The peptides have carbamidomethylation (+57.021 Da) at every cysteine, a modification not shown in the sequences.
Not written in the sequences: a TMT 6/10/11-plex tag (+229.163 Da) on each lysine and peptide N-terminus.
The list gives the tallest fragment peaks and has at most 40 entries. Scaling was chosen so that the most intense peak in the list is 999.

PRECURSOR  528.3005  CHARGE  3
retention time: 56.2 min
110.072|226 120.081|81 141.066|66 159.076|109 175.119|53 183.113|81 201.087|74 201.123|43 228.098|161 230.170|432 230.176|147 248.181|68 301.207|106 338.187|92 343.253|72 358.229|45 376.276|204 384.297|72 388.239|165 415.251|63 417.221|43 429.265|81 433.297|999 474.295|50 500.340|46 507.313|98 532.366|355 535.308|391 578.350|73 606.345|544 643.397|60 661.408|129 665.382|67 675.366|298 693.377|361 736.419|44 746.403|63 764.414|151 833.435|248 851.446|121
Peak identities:
376.276  y1 +K
433.297  y2 +G
532.366  y3 +V
661.408  y4 +E
301.207  b1 +A
388.239  b2 +S
535.308  b3 +F
606.345  b4 +A
693.377  b5 +S
764.414  b6 +A
851.446  b7 +S
643.397  y4-H2O
675.366  b5-H2O
746.403  b6-H2O
833.435  b7-H2O
507.313  a3
578.350  a4
665.382  a5
736.419  a6
141.066  int. AS-H2O
159.076  int. AS
201.087  int. AE
120.081  F immonium
230.170  intact tag
Rank 1: ASFASASAEVGK - very strong
PTMs: only the fixed ones
Calculated monoisotopic mass: 1581.8768 Da
Mass error: +1.8 ppm
Intensity explained: 80%
Backbone bonds with an ion: 11 of 11
Protein: Ribosomal RNA-processing protein 8 (RRP8, O43159)
Precursor neutral mass: 1581.880 Da

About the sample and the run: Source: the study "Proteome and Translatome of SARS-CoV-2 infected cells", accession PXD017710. Sample source (organism): Homo sapiens. Sample conditions: run type: fraction series; material: cells; fraction: 5. Digestion protease: trypsin. Recorded with HCD fragmentation (instrument: Q Exactive HF).